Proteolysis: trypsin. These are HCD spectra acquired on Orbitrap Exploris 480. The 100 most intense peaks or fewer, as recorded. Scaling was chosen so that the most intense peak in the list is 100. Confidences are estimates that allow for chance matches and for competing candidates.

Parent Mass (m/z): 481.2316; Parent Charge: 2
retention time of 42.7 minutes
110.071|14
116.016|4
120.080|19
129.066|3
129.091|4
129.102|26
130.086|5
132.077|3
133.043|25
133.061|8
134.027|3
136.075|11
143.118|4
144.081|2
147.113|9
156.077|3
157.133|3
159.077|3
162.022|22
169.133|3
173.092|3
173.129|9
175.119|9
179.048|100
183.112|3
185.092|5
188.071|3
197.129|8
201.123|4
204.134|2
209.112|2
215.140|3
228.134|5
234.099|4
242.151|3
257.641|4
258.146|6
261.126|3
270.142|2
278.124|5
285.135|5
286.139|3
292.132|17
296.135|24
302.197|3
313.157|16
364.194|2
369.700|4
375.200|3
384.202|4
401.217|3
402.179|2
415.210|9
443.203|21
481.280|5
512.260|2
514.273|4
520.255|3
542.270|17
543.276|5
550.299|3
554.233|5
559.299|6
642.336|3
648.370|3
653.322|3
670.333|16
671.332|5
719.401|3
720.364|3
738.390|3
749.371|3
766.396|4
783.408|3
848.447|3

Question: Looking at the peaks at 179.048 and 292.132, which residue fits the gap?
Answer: That is a gap of 113.084, so it matches leucine or isoleucine (L/I) (residue mass 113.084).

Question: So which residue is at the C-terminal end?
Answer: Cysteine (C).

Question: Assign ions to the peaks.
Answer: 110.07: imm(H); 120.08: imm(F); 133.04: imm(C(cam)); 159.08: b2; 179.05: y1; 228.13: internal-VQ; 242.15: internal-QL; 278.12: b3-H2O; 285.14: internal-HF; 292.13: y2; 296.14: b3; 375.20: internal-FVQ; 384.20: internal-HFV; 402.18: y3-H2O; 415.21: a4; 443.20: b4; 512.26: internal-HFVQ; 514.27: a5; 542.27: b5; 543.28: b5 iso1; 642.34: a6; 670.33: b6; 671.33: b6 iso1; 766.40: b7-NH3; 783.41: b7

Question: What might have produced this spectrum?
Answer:
* GTHFVQLC[Carbamidomethyl], almost certain, 98%

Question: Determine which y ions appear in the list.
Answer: y1 and y2.